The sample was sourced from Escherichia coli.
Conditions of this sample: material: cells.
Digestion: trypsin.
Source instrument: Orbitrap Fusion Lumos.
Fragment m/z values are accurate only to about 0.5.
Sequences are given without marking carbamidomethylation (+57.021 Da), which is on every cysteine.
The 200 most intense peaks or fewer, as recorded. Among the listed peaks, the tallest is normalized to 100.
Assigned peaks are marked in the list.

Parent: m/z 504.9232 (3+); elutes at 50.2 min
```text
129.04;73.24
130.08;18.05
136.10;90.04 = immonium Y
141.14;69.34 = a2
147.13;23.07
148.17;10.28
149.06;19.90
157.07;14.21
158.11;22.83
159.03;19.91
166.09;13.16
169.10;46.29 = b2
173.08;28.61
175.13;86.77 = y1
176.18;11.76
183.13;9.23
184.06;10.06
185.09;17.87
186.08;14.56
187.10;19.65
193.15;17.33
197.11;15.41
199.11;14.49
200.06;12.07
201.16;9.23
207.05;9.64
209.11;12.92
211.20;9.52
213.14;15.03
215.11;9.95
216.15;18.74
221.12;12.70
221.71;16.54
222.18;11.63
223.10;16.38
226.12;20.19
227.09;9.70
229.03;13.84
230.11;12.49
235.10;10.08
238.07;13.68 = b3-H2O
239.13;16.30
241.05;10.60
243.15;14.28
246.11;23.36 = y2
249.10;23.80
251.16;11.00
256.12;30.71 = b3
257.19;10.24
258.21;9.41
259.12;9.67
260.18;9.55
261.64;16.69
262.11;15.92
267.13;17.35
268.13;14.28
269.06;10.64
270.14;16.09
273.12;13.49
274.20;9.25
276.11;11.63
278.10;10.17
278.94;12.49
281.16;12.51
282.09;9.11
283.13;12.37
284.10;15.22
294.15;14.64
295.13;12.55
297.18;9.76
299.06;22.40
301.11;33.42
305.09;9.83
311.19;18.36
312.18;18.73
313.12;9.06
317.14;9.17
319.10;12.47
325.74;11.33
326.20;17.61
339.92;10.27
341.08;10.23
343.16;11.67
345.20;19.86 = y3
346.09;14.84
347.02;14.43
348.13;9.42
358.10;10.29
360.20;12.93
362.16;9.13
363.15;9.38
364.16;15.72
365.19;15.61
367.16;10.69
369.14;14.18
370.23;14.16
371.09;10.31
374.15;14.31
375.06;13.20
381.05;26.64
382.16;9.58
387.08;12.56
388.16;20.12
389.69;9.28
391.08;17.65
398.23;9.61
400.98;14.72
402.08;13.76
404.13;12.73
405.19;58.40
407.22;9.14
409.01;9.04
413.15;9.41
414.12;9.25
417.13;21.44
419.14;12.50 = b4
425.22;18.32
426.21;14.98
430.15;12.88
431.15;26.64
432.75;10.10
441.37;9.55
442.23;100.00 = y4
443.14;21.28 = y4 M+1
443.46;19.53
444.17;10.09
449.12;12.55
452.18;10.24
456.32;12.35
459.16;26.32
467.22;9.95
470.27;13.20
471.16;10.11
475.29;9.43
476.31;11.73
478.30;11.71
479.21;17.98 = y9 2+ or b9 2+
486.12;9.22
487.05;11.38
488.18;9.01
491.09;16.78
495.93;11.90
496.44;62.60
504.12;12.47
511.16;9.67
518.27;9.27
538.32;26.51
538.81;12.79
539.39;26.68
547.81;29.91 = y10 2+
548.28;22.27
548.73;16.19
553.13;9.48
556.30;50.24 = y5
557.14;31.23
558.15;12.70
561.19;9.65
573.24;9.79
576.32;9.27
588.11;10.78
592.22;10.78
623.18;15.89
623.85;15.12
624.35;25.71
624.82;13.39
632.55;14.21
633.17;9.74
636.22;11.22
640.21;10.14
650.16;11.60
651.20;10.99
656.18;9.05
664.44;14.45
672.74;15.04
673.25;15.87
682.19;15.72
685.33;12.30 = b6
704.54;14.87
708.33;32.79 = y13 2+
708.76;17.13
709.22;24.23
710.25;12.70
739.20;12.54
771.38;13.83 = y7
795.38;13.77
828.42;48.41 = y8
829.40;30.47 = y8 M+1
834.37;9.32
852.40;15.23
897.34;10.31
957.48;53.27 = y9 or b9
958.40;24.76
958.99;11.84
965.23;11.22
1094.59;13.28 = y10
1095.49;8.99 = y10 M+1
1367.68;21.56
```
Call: PASYHEGSKNPVAR (0.99)
PTMs: none | Formula: C65H101N21O21 | Theoretical neutral mass: 1511.7481 Da | Share of listed intensity explained: 24% | Cleavages seen: 11 of 13 | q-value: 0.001 | Protein: Bifunctional aldehyde-alcohol dehydrogenase AdhE (adhE, P0A9Q8) | Cleavage: one end was not made by the enzyme | Order not fixed by the main ion series: H5-E6, S8-K9